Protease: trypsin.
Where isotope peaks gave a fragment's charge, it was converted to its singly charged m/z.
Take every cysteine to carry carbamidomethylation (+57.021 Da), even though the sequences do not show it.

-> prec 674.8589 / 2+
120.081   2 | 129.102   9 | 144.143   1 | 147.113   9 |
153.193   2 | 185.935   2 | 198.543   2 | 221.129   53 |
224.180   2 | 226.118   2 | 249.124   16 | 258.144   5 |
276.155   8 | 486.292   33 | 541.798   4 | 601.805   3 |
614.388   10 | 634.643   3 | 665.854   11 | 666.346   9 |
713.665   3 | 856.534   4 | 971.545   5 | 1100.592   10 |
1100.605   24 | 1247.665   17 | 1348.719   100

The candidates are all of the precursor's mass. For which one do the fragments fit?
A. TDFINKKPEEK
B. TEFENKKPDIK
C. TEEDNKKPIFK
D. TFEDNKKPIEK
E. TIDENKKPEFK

TFEDNKKPIEK (D). Matches (b and y ions) = 4 for A, 4 for B, 3 for C, 10 for D and 3 for E.

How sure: very strong, 99%
Fragment ions: 120.08 is imm. F; 129.10 is y1-H2O; 147.11 is y1; 221.13 is a2; 249.12 is b2; 258.14 is y2-H2O; 276.16 is y2; 486.29 is y4; 541.80 is y9-H2O^2; 601.81 is b10^2; 614.39 is y5; 665.85 is precursor-H2O^2; 666.35 is precursor-NH3^2; 856.53 is y7; 971.55 is y8; 1100.59 is y9; 1247.67 is y10